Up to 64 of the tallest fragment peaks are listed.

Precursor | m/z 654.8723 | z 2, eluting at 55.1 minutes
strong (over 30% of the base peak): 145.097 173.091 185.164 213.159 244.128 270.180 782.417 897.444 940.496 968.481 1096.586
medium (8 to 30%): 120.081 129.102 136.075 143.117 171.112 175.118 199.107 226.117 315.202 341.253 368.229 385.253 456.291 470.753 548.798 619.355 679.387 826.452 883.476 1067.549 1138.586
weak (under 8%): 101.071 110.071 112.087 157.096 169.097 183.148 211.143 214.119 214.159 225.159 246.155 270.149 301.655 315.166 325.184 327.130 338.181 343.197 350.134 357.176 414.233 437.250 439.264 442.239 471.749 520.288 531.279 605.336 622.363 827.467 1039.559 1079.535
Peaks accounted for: y1 +R = 175.118 | y2 +Y = 338.181 | y3 +V = 437.250 | y4 +K(cam) = 622.363 | y5 +G = 679.387 | y6 +F = 826.452 | y7 +G = 883.476 | y7++ = 442.239 | y8 +G = 940.496 | y8++ = 470.753 | y9 +V = 1039.559 | y9++ = 520.288 | y10 +G = 1096.586 | y10++ = 548.798 | y11++ +L = 605.336 | b2 +VL = 213.159 | b3 +G = 270.180 | a2 = 185.164 | int. GVG = 214.119 | immonium R-NH3 = 112.087 | immonium F = 120.081 | immonium Y = 136.075
Assignment: VLGVGGFGK(cam)VYR - 0.90
Modifications: carbamidomethylation on K9 | Formula: C61H97N17O15 | Mass error: -3.8 ppm | Observed mass: 1307.730 Da

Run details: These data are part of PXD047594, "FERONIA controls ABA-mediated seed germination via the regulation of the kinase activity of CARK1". The sample comes from Arabidopsis thaliana. Sample conditions: material: immunoprecipitated protein; extract: immunoprecipitation, tryptic digest. The proteins had been digested by trypsin. Instrument: Q Exactive HF; fragmentation: HCD.